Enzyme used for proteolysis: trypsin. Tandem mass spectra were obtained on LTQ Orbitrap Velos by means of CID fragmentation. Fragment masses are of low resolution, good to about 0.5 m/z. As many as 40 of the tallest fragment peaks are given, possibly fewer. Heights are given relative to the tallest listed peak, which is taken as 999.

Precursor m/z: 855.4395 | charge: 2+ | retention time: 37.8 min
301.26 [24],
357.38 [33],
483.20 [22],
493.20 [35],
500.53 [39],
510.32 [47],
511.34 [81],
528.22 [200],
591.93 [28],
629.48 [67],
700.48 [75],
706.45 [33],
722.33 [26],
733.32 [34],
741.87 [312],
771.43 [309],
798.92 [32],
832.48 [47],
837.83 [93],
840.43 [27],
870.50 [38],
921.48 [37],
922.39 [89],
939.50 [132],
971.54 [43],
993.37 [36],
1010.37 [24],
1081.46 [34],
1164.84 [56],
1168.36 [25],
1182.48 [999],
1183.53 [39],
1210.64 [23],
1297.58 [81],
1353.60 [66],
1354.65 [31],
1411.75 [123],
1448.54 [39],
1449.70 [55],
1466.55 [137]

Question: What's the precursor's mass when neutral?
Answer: 1708.864 Da, obtained as 2 × (m/z − 1.00728).

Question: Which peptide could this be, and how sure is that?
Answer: LNAGGDPNTVAAEE[+14.0157]LPK (0.85)

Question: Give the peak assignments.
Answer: 357.38 is y3 | 483.20 is y4-NH3 | 510.32 is b6-H2O | 511.34 is b6-NH3 | 528.22 is b6 | 591.93 is y11(2+) | 629.48 is y5 | 700.48 is y6 | 706.45 is y14(2+) | 722.33 is b8-NH3 | 741.87 is y15(2+) | 771.43 is y7 | 798.92 is y16(2+) | 840.43 is b9 | 870.50 is y8 | 921.48 is b10-H2O | 922.39 is b10-NH3 | 939.50 is b10 | 971.54 is y9 | 1010.37 is b11 | 1081.46 is b12 | 1182.48 is y11 | 1183.53 is y11+i | 1210.64 is b13 | 1297.58 is y12 | 1353.60 is b14 | 1411.75 is y14 | 1449.70 is b15-NH3 | 1466.55 is b15

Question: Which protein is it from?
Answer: Lysozyme (BN1723_010028, A0A0G4KVI0), residues 135 to 151; the same sequence is also encoded elsewhere (other genes: 4).

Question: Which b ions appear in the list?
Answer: b6, b9, b10, b11, b12, b13, b14 and b15.